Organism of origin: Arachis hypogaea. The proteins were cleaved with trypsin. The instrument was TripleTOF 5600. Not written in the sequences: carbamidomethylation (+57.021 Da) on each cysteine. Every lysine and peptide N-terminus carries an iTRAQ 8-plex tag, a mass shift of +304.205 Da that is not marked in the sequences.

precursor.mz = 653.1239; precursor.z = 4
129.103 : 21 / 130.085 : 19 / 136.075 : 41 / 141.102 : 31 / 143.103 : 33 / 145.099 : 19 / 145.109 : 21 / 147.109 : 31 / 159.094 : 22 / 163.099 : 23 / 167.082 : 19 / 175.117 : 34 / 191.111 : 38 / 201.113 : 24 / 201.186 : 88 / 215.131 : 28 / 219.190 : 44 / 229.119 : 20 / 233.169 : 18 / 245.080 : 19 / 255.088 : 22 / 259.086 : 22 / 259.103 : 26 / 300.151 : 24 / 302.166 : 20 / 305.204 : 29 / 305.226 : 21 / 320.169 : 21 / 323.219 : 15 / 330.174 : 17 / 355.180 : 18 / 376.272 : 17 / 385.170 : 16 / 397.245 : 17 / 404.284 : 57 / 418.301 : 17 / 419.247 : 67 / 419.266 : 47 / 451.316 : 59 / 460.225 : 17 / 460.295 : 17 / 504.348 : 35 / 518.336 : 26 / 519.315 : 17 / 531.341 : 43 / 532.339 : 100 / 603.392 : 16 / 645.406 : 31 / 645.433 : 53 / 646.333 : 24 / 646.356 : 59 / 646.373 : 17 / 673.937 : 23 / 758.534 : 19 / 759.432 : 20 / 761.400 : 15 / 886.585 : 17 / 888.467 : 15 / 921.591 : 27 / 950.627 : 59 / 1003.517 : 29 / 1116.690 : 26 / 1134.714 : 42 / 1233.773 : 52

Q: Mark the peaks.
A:
175.117	y1 +R
460.295	y4 +LAT
646.356	y6 +DA
759.432	y7 +I
888.467	y8 +E
1003.517	y9 +D
404.284	b1 +V
950.627	b3 +NK
1134.714	b5 +PS
1233.773	b6 +V
673.937	b7++ +I
330.174	y3-NH3
1116.690	b5-H2O
397.245	PSVI internal

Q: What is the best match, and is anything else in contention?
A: VNKPSVIFIDEIDALATR (0.99)